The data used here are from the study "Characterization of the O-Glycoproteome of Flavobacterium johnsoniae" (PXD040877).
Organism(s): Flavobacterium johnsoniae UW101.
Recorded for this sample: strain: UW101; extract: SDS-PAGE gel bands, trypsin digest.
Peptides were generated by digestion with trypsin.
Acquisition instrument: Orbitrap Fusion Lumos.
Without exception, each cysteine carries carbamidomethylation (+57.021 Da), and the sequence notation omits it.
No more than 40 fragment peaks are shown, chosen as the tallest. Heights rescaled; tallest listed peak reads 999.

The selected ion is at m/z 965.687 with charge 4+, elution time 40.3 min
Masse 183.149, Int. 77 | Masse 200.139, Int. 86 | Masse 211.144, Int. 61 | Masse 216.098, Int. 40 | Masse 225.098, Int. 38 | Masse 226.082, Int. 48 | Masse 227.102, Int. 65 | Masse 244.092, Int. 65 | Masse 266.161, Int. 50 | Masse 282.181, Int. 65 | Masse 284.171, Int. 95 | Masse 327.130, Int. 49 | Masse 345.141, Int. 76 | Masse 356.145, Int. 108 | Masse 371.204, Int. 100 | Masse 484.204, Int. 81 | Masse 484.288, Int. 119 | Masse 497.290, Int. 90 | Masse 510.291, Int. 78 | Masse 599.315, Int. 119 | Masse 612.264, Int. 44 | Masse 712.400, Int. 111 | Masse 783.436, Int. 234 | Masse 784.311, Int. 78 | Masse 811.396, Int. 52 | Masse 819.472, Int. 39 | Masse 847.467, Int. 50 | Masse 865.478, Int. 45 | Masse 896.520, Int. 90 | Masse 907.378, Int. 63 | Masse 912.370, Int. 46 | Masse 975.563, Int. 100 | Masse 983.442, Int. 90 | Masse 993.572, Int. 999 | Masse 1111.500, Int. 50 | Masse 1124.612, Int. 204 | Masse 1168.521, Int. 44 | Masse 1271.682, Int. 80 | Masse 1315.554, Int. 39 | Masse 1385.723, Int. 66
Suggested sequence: AKPEEQGAGDQGM(ox)M(ox)FGYATNETENFMPLALDLSHK
ID confidence: secure
Other candidates: none found
Matched intensity: 91%; Bonds covered: 17 of 34; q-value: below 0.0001; Source protein: S-adenosylmethionine synthase (metK, A5FJU1); Precursor neutral mass: 3858.719 Da
Fragment matches:
Masse 183.149, Int. 77 [internal PL-28] | Masse 200.139, Int. 86 [b2] | Masse 211.144, Int. 61 [internal PL] | Masse 216.098, Int. 40 [internal TN] | Masse 225.098, Int. 38 [internal SH] | Masse 226.082, Int. 48 [unknown] | Masse 227.102, Int. 65 [internal PE] | Masse 244.092, Int. 65 [internal DQ] | Masse 266.161, Int. 50 [y2-18] | Masse 282.181, Int. 65 [internal PLA] | Masse 284.171, Int. 95 [y2] | Masse 327.130, Int. 49 [internal TNE-18] | Masse 345.141, Int. 76 [internal TNE] | Masse 356.145, Int. 108 [internal PEE] | Masse 371.204, Int. 100 [y3] | Masse 484.204, Int. 81 [internal PEEQ] | Masse 484.288, Int. 119 [y4] | Masse 497.290, Int. 90 [y9^2] | Masse 510.291, Int. 78 [internal PLALD] | Masse 599.315, Int. 119 [y5] | Masse 612.264, Int. 44 [internal PEEQGA] | Masse 712.400, Int. 111 [y6] | Masse 783.436, Int. 234 [y7] | Masse 784.311, Int. 78 [unknown] | Masse 811.396, Int. 52 [b8] | Masse 819.472, Int. 39 [unknown] | Masse 847.467, Int. 50 [unknown] | Masse 865.478, Int. 45 [unknown] | Masse 896.520, Int. 90 [y8] | Masse 907.378, Int. 63 [unknown] | Masse 912.370, Int. 46 [unknown] | Masse 975.563, Int. 100 [y9-18] | Masse 983.442, Int. 90 [b10] | Masse 993.572, Int. 999 [y9] | Masse 1111.500, Int. 50 [b11] | Masse 1124.612, Int. 204 [y10] | Masse 1168.521, Int. 44 [b12] | Masse 1271.682, Int. 80 [y11] | Masse 1315.554, Int. 39 [b13] | Masse 1385.723, Int. 66 [y12]